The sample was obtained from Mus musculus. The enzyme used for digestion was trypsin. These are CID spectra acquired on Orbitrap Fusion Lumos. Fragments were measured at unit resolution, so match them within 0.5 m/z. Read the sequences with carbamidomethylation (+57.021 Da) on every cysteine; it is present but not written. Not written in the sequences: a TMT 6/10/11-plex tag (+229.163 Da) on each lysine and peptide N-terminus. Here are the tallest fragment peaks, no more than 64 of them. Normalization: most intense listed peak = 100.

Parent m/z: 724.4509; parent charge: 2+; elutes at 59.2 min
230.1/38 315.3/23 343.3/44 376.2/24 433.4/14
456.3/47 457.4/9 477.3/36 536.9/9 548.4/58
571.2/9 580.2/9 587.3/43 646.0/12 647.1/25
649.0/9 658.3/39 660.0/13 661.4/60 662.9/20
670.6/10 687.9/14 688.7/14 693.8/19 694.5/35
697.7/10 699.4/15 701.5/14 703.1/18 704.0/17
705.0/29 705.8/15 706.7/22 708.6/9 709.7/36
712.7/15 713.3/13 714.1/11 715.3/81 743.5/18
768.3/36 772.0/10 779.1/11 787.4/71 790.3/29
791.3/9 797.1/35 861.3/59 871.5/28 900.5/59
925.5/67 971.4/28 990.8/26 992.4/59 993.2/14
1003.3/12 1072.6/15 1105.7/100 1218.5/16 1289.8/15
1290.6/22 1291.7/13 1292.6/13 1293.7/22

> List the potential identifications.
IIMAELATK
Estimated confidence: very high

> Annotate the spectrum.
315.3 (a1), 343.3 (b1), 376.2 (y1), 456.3 (b2), 457.4 (b2 iso1), 477.3 (y2), 548.4 (y3), 587.3 (b3), 658.3 (b4), 661.4 (y4), 715.3 (precursor-H2O^2), 787.4 (b5), 790.3 (y5), 791.3 (y5 iso1), 861.3 (y6), 900.5 (b6), 971.4 (b7), 992.4 (y7), 993.2 (y7 iso1), 1072.6 (b8), 1105.7 (y8)

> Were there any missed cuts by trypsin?
None present.

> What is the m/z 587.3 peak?
The ion b3 gives the peak at m/z 587.3; it corresponds to the first 3 residues (IIM), charge 1+.

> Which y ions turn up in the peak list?
y1, y2, y3, y4, y5, y6, y7 and y8.